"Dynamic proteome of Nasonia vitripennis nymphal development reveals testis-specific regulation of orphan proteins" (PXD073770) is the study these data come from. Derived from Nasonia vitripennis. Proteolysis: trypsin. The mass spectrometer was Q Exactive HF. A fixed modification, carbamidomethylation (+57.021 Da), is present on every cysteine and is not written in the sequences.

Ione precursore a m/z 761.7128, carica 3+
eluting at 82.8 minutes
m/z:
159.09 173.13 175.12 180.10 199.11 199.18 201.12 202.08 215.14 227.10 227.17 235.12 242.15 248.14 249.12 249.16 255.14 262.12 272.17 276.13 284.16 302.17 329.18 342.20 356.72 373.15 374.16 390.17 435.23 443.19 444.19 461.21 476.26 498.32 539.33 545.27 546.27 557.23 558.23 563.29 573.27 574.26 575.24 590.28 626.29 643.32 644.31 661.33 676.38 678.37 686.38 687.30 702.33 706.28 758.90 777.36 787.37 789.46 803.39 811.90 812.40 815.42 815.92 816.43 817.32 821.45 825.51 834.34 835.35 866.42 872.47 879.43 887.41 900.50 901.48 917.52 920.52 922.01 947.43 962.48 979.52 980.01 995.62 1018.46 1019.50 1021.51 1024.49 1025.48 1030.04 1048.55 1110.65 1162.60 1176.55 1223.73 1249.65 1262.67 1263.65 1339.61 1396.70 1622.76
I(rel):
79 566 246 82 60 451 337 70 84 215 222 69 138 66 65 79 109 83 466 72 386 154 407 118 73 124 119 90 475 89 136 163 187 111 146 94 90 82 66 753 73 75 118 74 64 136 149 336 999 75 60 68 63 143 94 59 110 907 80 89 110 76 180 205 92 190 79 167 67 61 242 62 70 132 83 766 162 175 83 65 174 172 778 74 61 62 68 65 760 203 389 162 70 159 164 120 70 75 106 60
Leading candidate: SIQFNAPEFSNMQLIQYPR
How sure: 99%
Mods: none
Formula: C103H155N27O30S
Calculated mass: 2282.1154 Da
Matched intensity: 51%
Bonds covered: 13 of 18
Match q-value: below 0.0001
Protein match: Uncharacterized protein (A0A7M7Q3P4)
Position in protein: 975-993
Protein's organism: Nasonia vitripennis
Neutral mass: 2282.117 Da
Order not fixed by the main ion series: S1-I2, F4-A6, P7-E8, F9-S10
Fragment annotation: a2 (173.13) | y1 (175.12) | PE-CO internal (199.11) | LI-CO internal (199.18) | b2 (201.12) | SN internal (202.08) | PE internal (227.10) | LI internal (227.17) | IQ internal (242.15) | QF-CO internal (248.14) | y2-NH3 (255.14) | FN internal (262.12) | y2 (272.17) | QF internal (276.13) | b3 (329.18) | QFN internal (390.17) | y3 (435.23) | y4-NH3 (546.27) | y4 (563.29) | b5-NH3 (573.27) | PEFSN internal (575.24) | b6-H2O (643.32) | b6 (661.33) | y5 (676.38) | PEFSNM internal (706.28) | y6 (789.46) | y13-NH3^2 (803.39) | y13^2 (811.90) | y13^2 M+1 (812.40) | y7-NH3 (900.50) | y7 (917.52) | y8 (1048.55) | y9 (1162.60) | y11 (1396.70)